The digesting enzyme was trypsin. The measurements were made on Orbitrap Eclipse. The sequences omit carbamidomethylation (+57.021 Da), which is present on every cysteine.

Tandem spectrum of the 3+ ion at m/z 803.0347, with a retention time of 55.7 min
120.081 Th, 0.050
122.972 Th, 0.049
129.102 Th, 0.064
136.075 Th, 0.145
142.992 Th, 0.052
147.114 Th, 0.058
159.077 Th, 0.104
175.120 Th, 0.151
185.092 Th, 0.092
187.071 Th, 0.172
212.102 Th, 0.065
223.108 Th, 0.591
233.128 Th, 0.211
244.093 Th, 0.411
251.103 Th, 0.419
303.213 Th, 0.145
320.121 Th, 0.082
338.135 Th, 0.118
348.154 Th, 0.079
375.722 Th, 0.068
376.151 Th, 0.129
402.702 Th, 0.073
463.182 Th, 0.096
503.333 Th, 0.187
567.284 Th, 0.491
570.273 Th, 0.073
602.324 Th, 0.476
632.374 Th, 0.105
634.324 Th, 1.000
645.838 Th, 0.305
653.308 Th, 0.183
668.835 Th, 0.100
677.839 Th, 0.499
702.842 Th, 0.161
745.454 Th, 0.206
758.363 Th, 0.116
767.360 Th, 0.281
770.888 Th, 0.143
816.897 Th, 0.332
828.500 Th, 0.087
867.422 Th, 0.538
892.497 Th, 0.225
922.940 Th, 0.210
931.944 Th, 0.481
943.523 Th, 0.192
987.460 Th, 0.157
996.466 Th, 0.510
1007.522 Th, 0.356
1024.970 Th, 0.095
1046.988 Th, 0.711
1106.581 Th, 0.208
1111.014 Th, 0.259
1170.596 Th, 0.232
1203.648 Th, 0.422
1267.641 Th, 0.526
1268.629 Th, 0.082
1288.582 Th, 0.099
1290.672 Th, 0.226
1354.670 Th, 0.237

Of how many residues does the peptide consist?
The peptide has 23 residues.

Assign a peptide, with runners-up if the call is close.
DAGATEETVEVGDSLEGREETGR
Match probability: 99%

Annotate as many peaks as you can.
159.077: a2+, 175.120: y1+, 187.071: b2+, 223.108: y4-NH3++, 244.093: b3+, 402.702: y7++, 567.284: y10++, 653.308: y12++, 702.842: y13++, 758.363: y14-H2O++, 767.360: y14++, 816.897: y15++, 867.422: y16++, 922.940: y17-H2O++, 931.944: y17++, 987.460: y18-H2O++, 996.466: y18++, 1046.988: y19++, 1111.014: y21++, 1288.582: y12-NH3+

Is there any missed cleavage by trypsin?
1 (after R18).